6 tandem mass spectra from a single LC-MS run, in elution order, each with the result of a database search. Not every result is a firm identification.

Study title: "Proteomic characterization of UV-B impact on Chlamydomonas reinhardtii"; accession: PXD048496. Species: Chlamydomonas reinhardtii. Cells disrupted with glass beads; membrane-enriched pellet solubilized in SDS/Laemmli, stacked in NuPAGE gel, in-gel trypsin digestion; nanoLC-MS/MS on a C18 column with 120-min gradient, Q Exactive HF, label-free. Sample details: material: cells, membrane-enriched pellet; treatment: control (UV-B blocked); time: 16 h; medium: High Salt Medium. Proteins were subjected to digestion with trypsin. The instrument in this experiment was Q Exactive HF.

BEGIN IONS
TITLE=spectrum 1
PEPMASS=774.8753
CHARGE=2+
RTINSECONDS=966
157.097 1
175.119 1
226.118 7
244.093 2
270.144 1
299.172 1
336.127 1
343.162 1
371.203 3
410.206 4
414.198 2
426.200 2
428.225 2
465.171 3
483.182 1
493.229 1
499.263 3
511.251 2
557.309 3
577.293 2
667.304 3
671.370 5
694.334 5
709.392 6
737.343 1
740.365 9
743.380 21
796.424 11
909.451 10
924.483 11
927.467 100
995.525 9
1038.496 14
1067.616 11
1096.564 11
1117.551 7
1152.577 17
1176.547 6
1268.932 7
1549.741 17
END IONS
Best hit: (-17.03)-QTPSPQPSPFAGHSK (prob. 0.90)
Labelled peaks: internal PQ at 226.118, y3 at 371.203, internal PSPQ at 410.206, y4 at 428.225, y5 at 499.263, y7 at 743.380, y9-H2O at 909.451, y9 at 927.467, y10-NH3 at 1038.496, y11 at 1152.577

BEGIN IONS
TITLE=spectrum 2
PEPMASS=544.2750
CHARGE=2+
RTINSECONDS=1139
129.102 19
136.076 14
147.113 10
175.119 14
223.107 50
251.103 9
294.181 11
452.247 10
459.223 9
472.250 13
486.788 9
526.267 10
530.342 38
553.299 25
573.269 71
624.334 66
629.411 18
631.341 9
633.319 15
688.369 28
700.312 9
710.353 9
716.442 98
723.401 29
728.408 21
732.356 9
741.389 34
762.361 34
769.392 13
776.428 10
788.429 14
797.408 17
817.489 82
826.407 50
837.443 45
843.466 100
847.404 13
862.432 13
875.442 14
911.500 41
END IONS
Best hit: SYNVATSAFK (prob. 0.99)
Labelled peaks: y1-H2O at 129.102, imm. Y at 136.076, y1 at 147.113, a2 at 223.107, b2 at 251.103, y2 at 294.181, y4 at 452.247, y5 at 553.299, y6 at 624.334, y7 at 723.401, y8 at 837.443

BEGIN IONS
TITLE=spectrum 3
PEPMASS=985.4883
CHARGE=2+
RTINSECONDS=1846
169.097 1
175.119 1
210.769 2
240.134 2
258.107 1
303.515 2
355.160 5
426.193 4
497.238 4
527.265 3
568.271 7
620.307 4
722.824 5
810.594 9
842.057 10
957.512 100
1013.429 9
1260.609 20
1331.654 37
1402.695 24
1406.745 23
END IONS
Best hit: APAADAAAATSDPQMVEVVR (prob. 0.90)
Labelled peaks: b2 at 169.097, y1 at 175.119, b3 at 240.134, internal AAD at 258.107, internal PAAD at 355.160, b5 at 426.193, b6 at 497.238, b7 at 568.271, y8 at 957.512, y11 at 1260.609, y12 at 1331.654, y13 at 1402.695

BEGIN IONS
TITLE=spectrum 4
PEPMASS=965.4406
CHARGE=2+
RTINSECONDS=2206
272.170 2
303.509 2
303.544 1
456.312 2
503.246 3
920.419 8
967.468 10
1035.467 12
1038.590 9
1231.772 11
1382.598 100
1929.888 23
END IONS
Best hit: LGEFTPSYDAESEVTER (prob. 0.60); alternatively anything else (prob. 0.40)
Labelled peaks: y8 at 920.419, y9 at 1035.467, y12 at 1382.598

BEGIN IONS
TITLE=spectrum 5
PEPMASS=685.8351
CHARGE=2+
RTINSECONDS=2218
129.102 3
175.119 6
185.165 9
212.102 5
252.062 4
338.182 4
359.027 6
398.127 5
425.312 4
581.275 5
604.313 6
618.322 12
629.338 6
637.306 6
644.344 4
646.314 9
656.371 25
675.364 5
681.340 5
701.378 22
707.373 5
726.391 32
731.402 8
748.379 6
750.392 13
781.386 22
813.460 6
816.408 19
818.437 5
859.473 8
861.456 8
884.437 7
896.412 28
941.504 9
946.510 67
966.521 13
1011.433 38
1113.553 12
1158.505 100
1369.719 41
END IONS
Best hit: LVFDDTVNEYR (prob. 0.99)
Labelled peaks: y1 at 175.119, a2 at 185.165, y2 at 338.182, y6 at 781.386, y7 at 896.412, y8 at 1011.433, y9 at 1158.505

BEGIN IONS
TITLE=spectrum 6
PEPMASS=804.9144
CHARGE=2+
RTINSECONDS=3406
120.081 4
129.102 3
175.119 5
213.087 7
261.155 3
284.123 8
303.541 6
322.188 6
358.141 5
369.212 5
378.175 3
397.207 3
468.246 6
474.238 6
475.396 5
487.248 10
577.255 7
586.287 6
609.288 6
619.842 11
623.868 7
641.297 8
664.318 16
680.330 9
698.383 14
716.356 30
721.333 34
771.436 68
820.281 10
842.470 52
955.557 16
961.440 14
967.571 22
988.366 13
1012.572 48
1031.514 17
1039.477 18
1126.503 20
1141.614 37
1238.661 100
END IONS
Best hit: ASPDPEGLAPLLEGSR (prob. 0.90)
Labelled peaks: y1 at 175.119, internal PD at 213.087, internal PEG at 284.123, internal PEGL at 397.207, internal PEGLA at 468.246, internal PDPEGL at 609.288, y12²⁺ at 619.842, y7 at 771.436, y8 at 842.470, y9 at 955.557, y10 at 1012.572, y11 at 1141.614, y12 at 1238.661